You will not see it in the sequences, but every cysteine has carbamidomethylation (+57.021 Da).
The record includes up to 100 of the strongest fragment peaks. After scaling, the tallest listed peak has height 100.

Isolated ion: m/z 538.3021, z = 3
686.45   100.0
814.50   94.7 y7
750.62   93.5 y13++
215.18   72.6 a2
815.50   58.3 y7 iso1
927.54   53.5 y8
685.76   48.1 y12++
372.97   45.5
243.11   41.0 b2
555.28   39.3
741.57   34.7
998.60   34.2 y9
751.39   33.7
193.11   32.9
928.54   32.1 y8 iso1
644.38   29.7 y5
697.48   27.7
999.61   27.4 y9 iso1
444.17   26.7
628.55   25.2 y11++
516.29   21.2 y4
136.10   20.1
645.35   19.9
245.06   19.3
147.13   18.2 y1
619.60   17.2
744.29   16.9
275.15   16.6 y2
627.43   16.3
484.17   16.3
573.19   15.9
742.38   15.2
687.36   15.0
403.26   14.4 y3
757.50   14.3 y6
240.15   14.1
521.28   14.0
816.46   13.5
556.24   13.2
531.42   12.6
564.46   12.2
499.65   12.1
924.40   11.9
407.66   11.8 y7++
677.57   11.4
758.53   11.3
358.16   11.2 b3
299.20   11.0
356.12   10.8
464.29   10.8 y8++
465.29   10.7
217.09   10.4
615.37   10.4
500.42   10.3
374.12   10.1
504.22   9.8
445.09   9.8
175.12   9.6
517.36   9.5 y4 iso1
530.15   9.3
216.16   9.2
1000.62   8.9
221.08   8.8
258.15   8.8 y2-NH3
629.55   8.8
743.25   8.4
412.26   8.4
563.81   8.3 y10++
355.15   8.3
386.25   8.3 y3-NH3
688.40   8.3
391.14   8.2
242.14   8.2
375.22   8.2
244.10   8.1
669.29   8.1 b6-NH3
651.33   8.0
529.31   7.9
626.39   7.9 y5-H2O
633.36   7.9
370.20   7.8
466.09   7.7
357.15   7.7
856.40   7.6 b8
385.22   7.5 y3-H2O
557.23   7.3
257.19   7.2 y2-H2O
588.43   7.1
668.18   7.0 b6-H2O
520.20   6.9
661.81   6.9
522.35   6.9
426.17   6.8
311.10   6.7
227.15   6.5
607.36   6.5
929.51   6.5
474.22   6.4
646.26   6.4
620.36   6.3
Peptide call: IEDEQALGIQLQKK, almost certain, 99%
Modified residues: none; Calculated mass: 1611.8832 Da; Precursor error: +0.8 ppm; Bond coverage: 13 of 13; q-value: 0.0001; Protein match: Myosin-2 (MYH2, Q9UKX2); Location: 1100-1113; Species: Homo sapiens; Neutral mass: 1611.884 Da

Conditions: Species: Homo sapiens. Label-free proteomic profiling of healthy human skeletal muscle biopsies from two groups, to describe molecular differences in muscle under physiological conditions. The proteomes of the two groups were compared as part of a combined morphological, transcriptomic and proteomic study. Cryosections lysed in SDS buffer with sonication, reduced (TCEP), alkylated (IAA), S-Trap trypsin digestion; nano-LC C18 120 min gradient, DIA acquisition on Orbitrap with iRT standards; MaxQuant library-based LFQ. Experimental condition: material: skeletal muscle biopsy; clinical group: healthy (no neuromuscular disorder); extract: whole tissue protein lysate, tryptic digest. The proteins underwent trypsin digestion. Fragmentation: HCD; instrument: Orbitrap Fusion Lumos. Expect fragment mass errors of up to 0.5 m/z.